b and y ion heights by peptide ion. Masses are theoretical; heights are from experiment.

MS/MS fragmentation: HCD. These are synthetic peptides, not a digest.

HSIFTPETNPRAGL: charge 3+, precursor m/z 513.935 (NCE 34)
132.102	12	y1
189.123	3	y2
225.098	29	b2
257.161	8	y5^2
260.160	2	y3
293.653	2	b5^2
338.182	21	b3
416.262	5	y4
477.754	7	y9^2
485.251	22	b4
513.314	100	y5
586.298	27	b5
627.357	71	y6
728.405	41	y7
812.394	5	b7
857.448	13	y8
954.500	10	y9

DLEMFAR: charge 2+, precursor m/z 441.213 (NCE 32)
175.119	33	y1
229.118	30	b2
246.156	12	y2
262.636	1	y4^2
358.161	7	b3
393.224	30	y3
524.265	60	y4
653.308	100	y5
766.392	1	y6

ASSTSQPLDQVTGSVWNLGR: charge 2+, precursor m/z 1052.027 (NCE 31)
159.076	3	b2
175.119	5	y1
232.140	15	y2
345.224	6	y3
347.156	3	b4
434.188	5	b5
459.267	12	y4
562.247	7	b6
645.347	23	y5
659.299	4	b7
744.415	8	y6
771.407	16	y14^2
831.447	6	y7
888.469	21	y8
989.516	44	y9
1088.585	21	y10
1216.643	21	y11
1331.670	23	y12
1444.754	4	y13
1541.807	100	y14